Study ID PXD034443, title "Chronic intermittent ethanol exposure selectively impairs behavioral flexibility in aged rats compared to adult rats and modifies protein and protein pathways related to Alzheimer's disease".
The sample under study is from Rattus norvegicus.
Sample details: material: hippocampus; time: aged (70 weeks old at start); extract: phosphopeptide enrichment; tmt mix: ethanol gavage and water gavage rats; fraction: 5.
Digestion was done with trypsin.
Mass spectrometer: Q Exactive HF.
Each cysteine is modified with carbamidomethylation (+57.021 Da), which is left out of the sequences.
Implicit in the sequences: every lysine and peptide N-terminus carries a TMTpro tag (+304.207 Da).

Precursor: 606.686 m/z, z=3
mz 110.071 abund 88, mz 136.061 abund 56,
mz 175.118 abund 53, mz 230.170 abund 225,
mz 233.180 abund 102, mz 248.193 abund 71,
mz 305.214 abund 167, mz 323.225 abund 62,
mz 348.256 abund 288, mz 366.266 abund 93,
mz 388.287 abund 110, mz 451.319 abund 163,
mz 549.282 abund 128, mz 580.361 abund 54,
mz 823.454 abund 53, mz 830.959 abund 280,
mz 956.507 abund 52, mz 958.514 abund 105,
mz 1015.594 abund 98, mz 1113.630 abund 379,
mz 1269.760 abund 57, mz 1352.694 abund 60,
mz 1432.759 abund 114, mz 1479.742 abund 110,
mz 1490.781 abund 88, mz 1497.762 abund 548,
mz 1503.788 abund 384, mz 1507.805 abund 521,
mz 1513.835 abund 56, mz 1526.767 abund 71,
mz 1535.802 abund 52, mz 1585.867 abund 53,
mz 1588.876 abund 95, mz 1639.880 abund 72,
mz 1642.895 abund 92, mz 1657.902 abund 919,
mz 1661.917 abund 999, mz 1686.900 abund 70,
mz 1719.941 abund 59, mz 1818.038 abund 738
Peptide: EDQKEEK
Probability correct: 0.85
Elemental formula: C60[13C]21H135N13[15N]6O26
Matched intensity: 17%
Cleavages seen: 3 of 6
Order not shown by the fragments: E1-D2, Q3-E5
Labelled peaks: y1 451.319 | y2 580.361 | y5 1269.760 | b2 549.282 | p 1818.038 | whole tag 305.214